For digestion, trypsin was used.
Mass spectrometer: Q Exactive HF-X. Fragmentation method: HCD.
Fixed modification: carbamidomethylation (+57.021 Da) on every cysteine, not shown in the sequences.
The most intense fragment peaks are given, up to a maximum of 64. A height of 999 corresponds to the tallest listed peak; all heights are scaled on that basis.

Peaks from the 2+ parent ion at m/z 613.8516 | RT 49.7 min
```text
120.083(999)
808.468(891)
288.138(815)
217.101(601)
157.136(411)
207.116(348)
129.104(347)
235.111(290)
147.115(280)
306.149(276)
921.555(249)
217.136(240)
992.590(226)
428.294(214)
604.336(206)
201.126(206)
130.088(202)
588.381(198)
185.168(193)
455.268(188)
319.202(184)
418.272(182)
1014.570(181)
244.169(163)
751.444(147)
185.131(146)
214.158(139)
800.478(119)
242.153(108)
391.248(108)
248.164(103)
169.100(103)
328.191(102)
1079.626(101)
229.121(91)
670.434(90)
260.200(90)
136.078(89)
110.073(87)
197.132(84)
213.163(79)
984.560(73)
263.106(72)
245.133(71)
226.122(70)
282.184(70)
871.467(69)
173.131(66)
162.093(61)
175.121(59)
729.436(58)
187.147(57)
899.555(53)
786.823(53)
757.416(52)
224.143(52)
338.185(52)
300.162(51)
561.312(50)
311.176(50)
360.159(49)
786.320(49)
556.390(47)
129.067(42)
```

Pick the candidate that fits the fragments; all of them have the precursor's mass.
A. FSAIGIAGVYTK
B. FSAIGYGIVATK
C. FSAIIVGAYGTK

FSAIGYGIVATK, option B. Matched fragment ions of the b and y series: 9 for A, 12 for B and 8 for C.

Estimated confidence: 99%
Fragment ions: 120.08: immonium F | 129.10: y1-H2O | 130.09: y1-NH3 | 136.08: immonium Y | 147.12: y1 | 157.14: int. AI-CO | 185.13: int. AI | 207.12: a2 | 217.10: b2-H2O | 235.11: b2 | 242.15: int. AIG | 248.16: y2 | 288.14: b3-H2O | 306.15: b3 | 319.20: y3 | 418.27: y4 | 588.38: y6 | 751.44: y7 | 808.47: y8 | 921.56: y9 | 992.59: y10 | 1079.63: y11
Apparently also in the isolation window: LVDVAQDVIVR, 2+, precursor 613.87. Ions: 175.12: y1 | 213.16: b2 | 328.19: b3 | 729.44: y6 | 800.48: y7 | 1014.57: y9